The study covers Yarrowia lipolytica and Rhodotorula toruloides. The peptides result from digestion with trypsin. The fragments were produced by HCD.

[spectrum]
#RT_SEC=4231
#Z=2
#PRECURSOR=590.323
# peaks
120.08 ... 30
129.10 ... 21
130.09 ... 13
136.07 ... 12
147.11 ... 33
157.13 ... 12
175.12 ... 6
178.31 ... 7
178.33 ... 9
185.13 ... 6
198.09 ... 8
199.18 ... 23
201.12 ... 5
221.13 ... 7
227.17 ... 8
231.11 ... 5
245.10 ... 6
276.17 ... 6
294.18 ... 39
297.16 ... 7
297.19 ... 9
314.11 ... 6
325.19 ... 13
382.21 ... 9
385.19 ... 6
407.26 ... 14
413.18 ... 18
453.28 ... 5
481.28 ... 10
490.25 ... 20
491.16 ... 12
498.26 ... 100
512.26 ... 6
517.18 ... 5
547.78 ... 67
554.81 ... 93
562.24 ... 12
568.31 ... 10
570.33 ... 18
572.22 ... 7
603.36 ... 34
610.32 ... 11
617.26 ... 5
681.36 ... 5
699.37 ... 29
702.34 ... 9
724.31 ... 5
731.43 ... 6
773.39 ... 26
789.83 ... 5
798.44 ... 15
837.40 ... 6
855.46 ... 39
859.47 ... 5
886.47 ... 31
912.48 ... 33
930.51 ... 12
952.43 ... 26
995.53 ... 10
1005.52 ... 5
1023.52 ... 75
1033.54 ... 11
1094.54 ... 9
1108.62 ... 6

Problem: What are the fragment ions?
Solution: 147.11 [y1 +K], 294.18 [y2 +F], 407.26 [y3 +L], 570.33 [y4 +Y], 699.37 [y5 +E], 798.44 [y6 +V], 855.46 [y7 +G], 912.48 [y8 +G], 995.53 [y9 +T[Dehydrated]], 498.26 [y9 2+], 1108.62 [y10 +L], 554.81 [y10 2+], 185.13 [b2 +AL], 325.19 [b4 +T[Dehydrated]G], 382.21 [b5 +G], 481.28 [b6 +V], 610.32 [b7 +E], 773.39 [b8 +Y], 886.47 [b9 +L], 1033.54 [b10 +F], 129.10 [y1-H2O], 130.09 [y1-NH3], 276.17 [y2-H2O], 681.36 [y5-H2O], 157.13 [a2], 297.19 [a4], 453.28 [a6], 198.09 [T[Dehydrated]GG internal], 297.16 [T[Dehydrated]GGV internal], 120.08 [imm(F)], 136.07 [imm(Y)]

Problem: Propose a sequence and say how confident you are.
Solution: ALT[Dehydrated]GGVEYLFK - fairly confident, 90%

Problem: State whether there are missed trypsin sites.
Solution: No, none.

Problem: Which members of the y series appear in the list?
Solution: y1, y2, y3, y4, y5, y6, y7, y8, y9 and y10.

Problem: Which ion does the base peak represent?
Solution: The ion y9 2+ accounts for m/z 498.26: the last 9 residues (TGGVEYLFK), charge 2+.